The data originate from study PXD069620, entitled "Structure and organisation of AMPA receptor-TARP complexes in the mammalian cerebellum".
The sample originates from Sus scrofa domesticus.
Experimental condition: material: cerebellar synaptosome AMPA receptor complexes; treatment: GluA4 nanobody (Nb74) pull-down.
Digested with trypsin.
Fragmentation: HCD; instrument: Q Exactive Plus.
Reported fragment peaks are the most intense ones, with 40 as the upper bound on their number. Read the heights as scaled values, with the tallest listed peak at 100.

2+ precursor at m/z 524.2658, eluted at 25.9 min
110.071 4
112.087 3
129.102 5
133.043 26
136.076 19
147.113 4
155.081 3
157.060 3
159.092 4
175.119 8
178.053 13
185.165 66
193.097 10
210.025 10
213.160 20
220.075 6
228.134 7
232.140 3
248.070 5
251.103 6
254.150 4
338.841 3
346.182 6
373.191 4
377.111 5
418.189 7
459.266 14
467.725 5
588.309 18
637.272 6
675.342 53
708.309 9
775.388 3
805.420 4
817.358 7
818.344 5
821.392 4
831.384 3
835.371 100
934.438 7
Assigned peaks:
112.087,imm. R-NH3
133.043,imm. C(cam)
175.119,y1+
185.165,a2+
213.160,b2+
220.075,internal-C(cam)S-CO
228.134,internal-LN
232.140,y2+
248.070,internal-C(cam)S
346.182,y3+
373.191,b3+
377.111,internal-C(cam)SE
418.189,y7++
459.266,y4+
467.725,y8++
588.309,y5+
675.342,y6+
817.358,y7-H2O+
818.344,y7-NH3+
835.371,y7+
934.438,y8+
ID: LVC(cam)SELNGR, 0.99
Mods: carbamidomethylation on C3
Chemical formula: C42H74N14O15S
Monoisotopic mass: 1046.5179 Da
Mass error: -0.8 ppm
Share of listed intensity explained: 76%
Cleavages seen: 8 of 8
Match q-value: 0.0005
Residues the ladder does not order: none